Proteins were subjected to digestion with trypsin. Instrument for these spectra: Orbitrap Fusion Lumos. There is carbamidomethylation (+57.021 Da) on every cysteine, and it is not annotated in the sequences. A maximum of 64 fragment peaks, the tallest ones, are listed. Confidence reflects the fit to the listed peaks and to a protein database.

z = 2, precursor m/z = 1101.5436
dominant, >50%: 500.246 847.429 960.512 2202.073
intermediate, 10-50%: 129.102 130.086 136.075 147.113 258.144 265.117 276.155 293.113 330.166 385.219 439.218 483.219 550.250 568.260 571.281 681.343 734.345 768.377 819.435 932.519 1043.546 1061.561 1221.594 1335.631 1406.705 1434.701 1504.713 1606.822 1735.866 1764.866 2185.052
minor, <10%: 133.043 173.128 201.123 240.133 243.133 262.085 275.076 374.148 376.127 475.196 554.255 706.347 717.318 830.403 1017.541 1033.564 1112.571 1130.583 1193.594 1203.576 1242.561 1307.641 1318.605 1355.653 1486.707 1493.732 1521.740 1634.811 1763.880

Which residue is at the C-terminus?
Lysine, written K.

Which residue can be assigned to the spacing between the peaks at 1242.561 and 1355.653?
For a gap of 113.092, the match is leucine or isoleucine (L/I), with residue mass 113.084.

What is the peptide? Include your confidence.
RVEDAYILTCNVSLEYEK
Probability: 0.99

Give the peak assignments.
{"y1": 147.113, "y2": 276.155, "y3": 439.218, "y4": 568.260, "y5": 681.343, "y6": 768.377, "y10": 1242.561, "y11": 1355.653, "b3": 385.219, "b4": 500.246, "b5": 571.281, "b6": 734.345, "b7": 847.429, "b8": 960.512, "b9": 1061.561, "b10": 1221.594, "b11": 1335.631, "b12": 1434.701, "b13": 1521.740, "b14": 1634.811, "y1-H2O": 129.102, "y1-NH3": 130.086, "y2-H2O": 258.144, "y4-H2O": 550.250, "b4-NH3": 483.219, "b5-NH3": 554.255, "b6-NH3": 717.318, "b7-NH3": 830.403, "b9-H2O": 1043.546, "b10-H2O": 1203.576, "b11-NH3": 1318.605, "b13-NH3": 1504.713, "a6": 706.347, "a7": 819.435, "a8": 932.519, "a9": 1033.564, "a10": 1193.594, "a11": 1307.641, "a12": 1406.705, "a13": 1493.732, "a14": 1606.822, "prec": 2202.073, "SL-CO internal": 173.128, "SL internal": 201.123, "LE internal": 243.133, "TC internal": 262.085, "EY-CO internal": 265.117, "EY internal": 293.113, "SLE internal": 330.166, "CNV internal": 374.148, "TCN internal": 376.127, "TCNV internal": 475.196, "Imm-C(cam)": 133.043, "Imm-Y": 136.075}

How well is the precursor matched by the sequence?
Calculated m/z: 1101.5410; error: +2.4 ppm.

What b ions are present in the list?
b3, b4, b5, b6, b7, b8, b9, b10, b11, b12, b13 and b14.

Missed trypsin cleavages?
1 (after R1).